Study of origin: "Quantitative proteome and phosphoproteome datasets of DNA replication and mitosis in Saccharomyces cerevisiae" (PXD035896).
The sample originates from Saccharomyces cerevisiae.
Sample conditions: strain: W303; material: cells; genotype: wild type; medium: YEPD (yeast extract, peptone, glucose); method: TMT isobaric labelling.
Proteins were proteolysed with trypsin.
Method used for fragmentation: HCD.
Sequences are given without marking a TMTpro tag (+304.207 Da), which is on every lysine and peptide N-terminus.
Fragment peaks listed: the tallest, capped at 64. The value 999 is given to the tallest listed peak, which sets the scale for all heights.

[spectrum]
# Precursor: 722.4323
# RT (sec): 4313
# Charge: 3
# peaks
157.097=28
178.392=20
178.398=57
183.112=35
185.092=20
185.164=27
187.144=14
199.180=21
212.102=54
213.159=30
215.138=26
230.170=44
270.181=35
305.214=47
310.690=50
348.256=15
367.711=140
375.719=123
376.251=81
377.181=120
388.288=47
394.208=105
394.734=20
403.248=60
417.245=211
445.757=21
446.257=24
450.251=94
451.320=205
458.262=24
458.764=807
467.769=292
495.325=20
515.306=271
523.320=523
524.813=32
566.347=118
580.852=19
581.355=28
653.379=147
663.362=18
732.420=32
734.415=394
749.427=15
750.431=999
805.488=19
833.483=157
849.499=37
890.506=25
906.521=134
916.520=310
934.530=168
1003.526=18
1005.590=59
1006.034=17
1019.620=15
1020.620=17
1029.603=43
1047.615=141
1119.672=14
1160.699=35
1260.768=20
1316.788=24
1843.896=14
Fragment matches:
157.097,int VG
185.092,int PS
185.164,int IV-CO
187.144,int TL-CO
212.102,int PN
213.159,int IV
215.138,int TL
270.181,int IVG
305.214,whole tag
348.256,a1
375.719,y4++
376.251,b1
451.320,y1
495.325,a2
523.320,b2
566.347,y2
653.379,y3
732.420,y4-H2O
734.415,b4
750.431,y4
805.488,a5
833.483,b5
849.499,y5
906.521,y6
916.520,b6-H2O
934.530,b6
1005.590,y7
1019.620,a7
1020.620,a7 iso1
1029.603,b7-H2O
1047.615,b7
1160.699,b8
1316.788,b10
Interpretation: AFPNVTLIVGVPSDK
P(correct): 99%
Lower-ranked matches: -
Mods: only the fixed ones
Error: -0.1 ppm
Intensity explained: 60%
Backbone bonds with an ion: 13 of 14
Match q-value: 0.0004
Source protein: Choline-phosphate cytidylyltransferase (PCT1, P13259)
Position in protein: 129-143